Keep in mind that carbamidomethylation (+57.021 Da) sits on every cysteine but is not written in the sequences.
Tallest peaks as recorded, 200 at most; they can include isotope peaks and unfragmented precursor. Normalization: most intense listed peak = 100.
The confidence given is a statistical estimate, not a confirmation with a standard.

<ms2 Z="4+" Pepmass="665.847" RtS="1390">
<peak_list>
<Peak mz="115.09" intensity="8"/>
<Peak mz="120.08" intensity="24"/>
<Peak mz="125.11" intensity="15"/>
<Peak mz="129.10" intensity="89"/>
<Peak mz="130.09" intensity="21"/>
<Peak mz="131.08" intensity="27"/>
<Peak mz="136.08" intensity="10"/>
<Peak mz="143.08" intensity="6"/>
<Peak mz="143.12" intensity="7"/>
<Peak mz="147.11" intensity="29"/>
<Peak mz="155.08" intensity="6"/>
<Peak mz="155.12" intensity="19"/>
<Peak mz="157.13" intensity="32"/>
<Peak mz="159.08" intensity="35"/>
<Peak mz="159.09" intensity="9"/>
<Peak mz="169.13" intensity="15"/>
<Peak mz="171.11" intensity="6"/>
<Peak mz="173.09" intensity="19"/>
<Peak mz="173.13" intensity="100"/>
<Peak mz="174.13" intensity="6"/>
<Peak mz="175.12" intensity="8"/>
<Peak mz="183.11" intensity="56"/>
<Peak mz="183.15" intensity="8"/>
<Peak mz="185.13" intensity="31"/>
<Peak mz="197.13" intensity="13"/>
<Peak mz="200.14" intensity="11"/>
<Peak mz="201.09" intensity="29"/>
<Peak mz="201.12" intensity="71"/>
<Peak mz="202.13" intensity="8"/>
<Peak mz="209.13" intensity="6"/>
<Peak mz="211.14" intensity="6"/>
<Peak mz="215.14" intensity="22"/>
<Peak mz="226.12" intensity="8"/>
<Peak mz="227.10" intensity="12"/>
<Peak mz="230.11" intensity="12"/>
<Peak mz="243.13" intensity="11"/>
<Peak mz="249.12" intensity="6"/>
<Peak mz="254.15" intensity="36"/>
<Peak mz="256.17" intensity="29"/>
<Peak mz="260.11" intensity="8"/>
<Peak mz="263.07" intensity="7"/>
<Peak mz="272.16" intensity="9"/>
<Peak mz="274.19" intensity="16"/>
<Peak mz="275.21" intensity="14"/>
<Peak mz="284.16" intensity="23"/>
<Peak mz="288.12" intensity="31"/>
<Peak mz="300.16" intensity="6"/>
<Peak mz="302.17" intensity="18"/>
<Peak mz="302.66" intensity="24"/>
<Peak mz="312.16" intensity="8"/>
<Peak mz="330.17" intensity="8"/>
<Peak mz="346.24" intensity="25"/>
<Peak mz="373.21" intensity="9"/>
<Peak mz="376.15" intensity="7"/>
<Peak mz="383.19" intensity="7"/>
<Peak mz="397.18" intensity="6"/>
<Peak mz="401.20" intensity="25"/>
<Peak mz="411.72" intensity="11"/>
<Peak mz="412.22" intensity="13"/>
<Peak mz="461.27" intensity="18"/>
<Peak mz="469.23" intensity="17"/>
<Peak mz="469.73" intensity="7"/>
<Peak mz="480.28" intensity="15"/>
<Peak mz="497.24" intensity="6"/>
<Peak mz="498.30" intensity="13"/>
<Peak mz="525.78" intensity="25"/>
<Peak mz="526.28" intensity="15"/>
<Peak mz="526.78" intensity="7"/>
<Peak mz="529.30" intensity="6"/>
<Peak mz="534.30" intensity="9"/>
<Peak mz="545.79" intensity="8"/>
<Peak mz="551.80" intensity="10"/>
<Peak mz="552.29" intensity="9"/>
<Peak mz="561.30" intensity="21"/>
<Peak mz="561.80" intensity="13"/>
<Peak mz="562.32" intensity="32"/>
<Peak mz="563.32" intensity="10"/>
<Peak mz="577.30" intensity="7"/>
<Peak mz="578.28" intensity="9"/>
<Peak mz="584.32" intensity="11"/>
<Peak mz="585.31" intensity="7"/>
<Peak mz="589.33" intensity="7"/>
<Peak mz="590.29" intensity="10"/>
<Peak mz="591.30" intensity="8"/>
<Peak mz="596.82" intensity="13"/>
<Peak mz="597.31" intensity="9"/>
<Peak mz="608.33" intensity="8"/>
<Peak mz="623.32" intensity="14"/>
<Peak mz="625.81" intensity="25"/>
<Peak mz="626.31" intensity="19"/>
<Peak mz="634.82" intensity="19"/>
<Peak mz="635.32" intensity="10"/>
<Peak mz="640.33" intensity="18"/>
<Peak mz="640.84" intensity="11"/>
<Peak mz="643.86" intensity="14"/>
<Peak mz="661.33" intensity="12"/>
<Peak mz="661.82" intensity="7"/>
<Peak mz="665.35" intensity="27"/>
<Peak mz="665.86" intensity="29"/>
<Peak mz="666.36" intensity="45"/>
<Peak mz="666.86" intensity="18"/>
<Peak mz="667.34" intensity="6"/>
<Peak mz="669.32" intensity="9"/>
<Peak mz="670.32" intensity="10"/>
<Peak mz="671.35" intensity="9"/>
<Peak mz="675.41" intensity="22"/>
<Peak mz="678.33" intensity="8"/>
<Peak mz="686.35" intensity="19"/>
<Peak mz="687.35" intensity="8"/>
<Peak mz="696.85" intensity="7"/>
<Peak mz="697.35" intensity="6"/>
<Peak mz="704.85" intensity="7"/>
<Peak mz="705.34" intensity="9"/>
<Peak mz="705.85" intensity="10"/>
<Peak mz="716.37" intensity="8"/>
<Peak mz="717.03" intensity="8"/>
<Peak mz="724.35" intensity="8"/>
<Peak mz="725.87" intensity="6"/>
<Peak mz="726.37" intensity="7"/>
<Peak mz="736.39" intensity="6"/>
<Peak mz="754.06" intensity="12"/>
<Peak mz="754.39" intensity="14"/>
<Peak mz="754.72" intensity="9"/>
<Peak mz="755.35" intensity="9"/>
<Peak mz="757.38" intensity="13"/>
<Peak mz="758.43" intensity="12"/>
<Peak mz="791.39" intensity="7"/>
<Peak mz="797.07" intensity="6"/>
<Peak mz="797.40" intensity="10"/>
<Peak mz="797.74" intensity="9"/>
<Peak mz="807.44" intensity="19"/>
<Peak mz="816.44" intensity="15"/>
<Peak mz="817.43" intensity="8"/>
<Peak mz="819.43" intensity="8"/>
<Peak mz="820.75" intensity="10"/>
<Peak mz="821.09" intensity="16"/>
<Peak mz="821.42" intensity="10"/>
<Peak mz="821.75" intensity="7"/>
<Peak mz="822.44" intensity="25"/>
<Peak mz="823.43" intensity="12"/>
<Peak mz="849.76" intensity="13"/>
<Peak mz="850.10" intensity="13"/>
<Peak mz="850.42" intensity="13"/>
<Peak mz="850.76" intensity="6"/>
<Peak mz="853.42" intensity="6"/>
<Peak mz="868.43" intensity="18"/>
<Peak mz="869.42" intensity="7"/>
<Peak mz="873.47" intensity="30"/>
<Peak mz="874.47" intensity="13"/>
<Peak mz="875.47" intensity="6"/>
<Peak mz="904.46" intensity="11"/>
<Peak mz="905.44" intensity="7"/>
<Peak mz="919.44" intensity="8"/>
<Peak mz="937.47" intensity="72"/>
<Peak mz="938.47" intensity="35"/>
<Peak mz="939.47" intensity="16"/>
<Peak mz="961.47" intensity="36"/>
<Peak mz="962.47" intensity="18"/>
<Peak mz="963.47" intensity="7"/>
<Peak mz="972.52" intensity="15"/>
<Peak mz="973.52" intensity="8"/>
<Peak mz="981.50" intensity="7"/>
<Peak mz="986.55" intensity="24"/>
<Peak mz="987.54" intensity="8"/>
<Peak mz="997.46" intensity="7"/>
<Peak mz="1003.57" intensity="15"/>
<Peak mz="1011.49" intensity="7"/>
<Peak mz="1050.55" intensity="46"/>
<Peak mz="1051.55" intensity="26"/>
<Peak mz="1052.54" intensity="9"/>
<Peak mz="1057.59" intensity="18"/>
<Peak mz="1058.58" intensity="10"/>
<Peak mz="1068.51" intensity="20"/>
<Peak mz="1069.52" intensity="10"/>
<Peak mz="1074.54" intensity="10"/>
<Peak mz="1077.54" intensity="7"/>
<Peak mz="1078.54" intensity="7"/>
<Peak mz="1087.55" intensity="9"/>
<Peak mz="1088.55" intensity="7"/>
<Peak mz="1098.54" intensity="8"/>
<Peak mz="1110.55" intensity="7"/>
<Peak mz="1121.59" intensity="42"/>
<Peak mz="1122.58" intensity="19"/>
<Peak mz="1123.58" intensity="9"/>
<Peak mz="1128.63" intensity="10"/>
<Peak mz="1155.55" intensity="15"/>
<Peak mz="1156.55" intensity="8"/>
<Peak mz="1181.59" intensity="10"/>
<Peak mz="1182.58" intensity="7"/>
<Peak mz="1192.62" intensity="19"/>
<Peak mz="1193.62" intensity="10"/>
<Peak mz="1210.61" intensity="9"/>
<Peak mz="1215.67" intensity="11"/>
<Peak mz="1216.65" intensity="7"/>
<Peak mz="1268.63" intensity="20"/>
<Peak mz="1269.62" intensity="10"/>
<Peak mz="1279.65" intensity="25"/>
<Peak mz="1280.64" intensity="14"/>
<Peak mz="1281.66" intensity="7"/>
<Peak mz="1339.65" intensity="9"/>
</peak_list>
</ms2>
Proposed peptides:
  LSAEINRPENSGLSAALDM[+15.9949]LTDAKK: confident, 99%
PTMs: oxidation on M19; Theoretical neutral mass: 2659.3487 Da; Matched intensity: 61%; Backbone bonds with an ion: 18 of 24; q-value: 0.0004; Order not fixed by the main ion series: N6-G12
Marked peaks: 115.09: int. AA-CO | 129.10: y1-H2O | 130.09: y1-NH3 | 131.08: int. SA-CO | 143.08: int. AA | 143.12: int. GL-CO | 147.11: y1 | 157.13: int. AL-CO | 159.08: int. SA | 171.11: int. GL | 173.09: int. AE-CO | 173.13: a2 | 174.13: a2 13C | 183.11: b2-H2O | 185.13: int. AL | 197.13: int. LT-H2O | 200.14: int. AK | 201.09: int. AE | 201.12: b2 | 202.13: b2 13C | 215.14: int. LT | 227.10: int. PE | 230.11: int. SAA | 243.13: int. EI | 254.15: b3-H2O | 256.17: int. AAL | 263.07: int. DM[+15.9949] | 272.16: b3 | 275.21: y2 | 288.12: int. SAE | 300.16: int. ALD | 312.16: int. LTD-H2O | 330.17: int. LTD | 346.24: y3 | 373.21: a4 | 376.15: int. LDM[+15.9949] | 383.19: b4-H2O | 401.20: b4 | 411.72: y7++ | 461.27: y4 | 469.23: y8++ | 469.73: y8++ 13C | 525.78: y9++ | 526.28: y9++ 13C | 529.30: y10-CH4SO++ | 552.29: y10-H2O++ | 561.30: y10++ | 561.80: y10++ 13C | 562.32: y5 | 563.32: y5 13C | 596.82: y11++ | 597.31: y11++ 13C | 608.33: y12-CH4SO++ | 625.81: b12-H2O++ | 626.31: b12-H2O++ 13C | 634.82: b12++ | 635.32: b12++ 13C | 640.33: y12++ | 640.84: y12++ 13C | 675.41: y6 | 716.37: y20+++ | 725.87: b14-H2O++ | 726.37: b14-H2O++ 13C | 754.06: y21+++ | 754.39: y21+++ 13C | 754.72: y21+++ 13C2 | 797.07: y22+++ | 797.40: b16-NH3++ | 820.75: y23+++ | 821.09: y23+++ 13C | 821.42: y23+++ 13C2 | 821.75: y23+++ 13C3 | 822.44: y7 | 849.76: y24+++ | 850.10: y24+++ 13C | 850.42: y24+++ 13C2 | 850.76: y24+++ 13C3 | 873.47: y8-CH4SO | 874.47: y8-CH4SO 13C | 875.47: y8-CH4SO 13C2 | 919.44: y8-H2O | 937.47: y8 | 938.47: y8 13C | 939.47: y8 13C2 | 986.55: y9-CH4SO | 1050.55: y9 | 1051.55: y9 13C | 1057.59: y10-CH4SO | 1121.59: y10 | 1122.58: y10 13C | 1128.63: y11-CH4SO | 1192.62: y11 | 1193.62: y11 13C | 1215.67: y12-CH4SO | 1268.63: b12 | 1279.65: y12

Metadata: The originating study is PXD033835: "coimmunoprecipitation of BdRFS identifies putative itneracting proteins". Biological source: Brachypodium distachyon. Sample details: material: leaf; health: healthy; extract: co-immunoprecipitation eluate, in-gel trypsin digest. Enzyme used for proteolysis: trypsin. Which instrument and fragmentation? Q Exactive HF and HCD.